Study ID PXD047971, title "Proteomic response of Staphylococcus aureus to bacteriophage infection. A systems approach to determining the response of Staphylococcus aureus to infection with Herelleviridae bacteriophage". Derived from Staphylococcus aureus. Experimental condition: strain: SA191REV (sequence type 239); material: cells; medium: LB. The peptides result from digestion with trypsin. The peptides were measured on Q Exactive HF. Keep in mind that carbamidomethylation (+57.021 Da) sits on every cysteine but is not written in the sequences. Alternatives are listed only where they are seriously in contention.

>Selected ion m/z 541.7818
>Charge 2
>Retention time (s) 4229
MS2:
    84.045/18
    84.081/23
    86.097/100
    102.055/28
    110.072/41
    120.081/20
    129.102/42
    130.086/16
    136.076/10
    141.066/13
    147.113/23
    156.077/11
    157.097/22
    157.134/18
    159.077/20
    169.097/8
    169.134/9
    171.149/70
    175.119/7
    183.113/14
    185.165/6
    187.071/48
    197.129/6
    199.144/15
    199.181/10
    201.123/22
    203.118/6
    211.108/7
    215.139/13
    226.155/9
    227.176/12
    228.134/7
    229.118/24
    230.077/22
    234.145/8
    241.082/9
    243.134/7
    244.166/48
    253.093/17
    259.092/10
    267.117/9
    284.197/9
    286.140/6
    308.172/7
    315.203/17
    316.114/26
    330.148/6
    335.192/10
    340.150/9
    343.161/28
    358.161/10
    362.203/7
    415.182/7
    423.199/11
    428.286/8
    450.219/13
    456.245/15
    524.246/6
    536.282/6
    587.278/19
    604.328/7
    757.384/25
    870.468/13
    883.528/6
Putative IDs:
* M[+15.9949]FAIIETGGK [0.70]
Precursor neutral mass: 1081.549 Da
Peak identities: 84.045 = E-H2O immonium, 84.081 = K-NH3 immonium, 86.097 = L/I immonium, 102.055 = E immonium, 120.081 = F immonium, 129.102 = y1-H2O, 130.086 = y1-NH3, 147.113 = y1, 267.117 = a2, 362.203 = y4, 604.328 = y6
Likely co-fragmented peptide: VGEEVEIIGLHDTSK [z=3] - 157.097 = b2, 234.145 = y2, 286.140 = b3, 335.192 = y3, 415.182 = b4, 450.219 = y4, 587.278 = y5, 757.384 = y7, 870.468 = y8